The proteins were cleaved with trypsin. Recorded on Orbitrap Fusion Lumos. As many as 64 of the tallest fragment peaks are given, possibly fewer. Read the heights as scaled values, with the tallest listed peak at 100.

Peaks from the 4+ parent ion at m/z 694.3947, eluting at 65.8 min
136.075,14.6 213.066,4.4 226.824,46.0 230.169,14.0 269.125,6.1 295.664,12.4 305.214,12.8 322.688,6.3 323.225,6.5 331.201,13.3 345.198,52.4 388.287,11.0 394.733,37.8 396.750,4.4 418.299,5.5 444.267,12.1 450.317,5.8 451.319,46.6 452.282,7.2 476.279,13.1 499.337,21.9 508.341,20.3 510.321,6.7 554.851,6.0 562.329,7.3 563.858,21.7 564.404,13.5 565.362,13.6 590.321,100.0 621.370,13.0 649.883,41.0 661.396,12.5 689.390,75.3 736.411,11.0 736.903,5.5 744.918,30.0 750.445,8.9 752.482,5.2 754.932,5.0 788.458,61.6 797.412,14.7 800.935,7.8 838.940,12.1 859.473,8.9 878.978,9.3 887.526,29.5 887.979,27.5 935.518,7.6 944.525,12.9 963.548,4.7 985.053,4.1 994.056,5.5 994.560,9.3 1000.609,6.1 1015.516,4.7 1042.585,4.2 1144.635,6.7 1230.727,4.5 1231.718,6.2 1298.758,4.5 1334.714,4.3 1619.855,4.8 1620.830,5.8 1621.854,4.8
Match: [+304.2071]-GNNVVVLGTQW[+3.9949]GDEGK[+304.2071]GK[+304.2071]
Est. probability: 0.90
Modifications: a TMTpro tag on the N-terminus, oxidation to kynurenine on W11, a TMTpro tag on K16 and a TMTpro tag on K18
Calculated mass: 2773.5544 Da
Precursor error: -1.7 ppm
Intensity explained: 61%
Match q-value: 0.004
Measured neutral mass: 2773.550 Da
Annotated peaks:
  451.319 y1
  508.341 y2
  499.337 y4 2+
  563.858 y5 2+
  621.370 y6 2+
  1298.758 y7
  649.883 y7 2+
  744.918 y8 2+
  859.473 y10 2+
  887.979 y11 2+
  944.525 y12 2+
  994.056 y13 2+
  476.279 b2
  590.321 b3
  689.390 b4
  788.458 b5
  887.526 b6
  1000.609 b7
  554.851 y5-H2O 2+
  736.411 y8-NH3 2+
  878.978 y11-H2O 2+
  935.518 y12-H2O 2+
  985.053 y13-H2O 2+
  562.329 a3
  661.396 a4
  305.214 whole tag
  994.560 y13 2+ 13C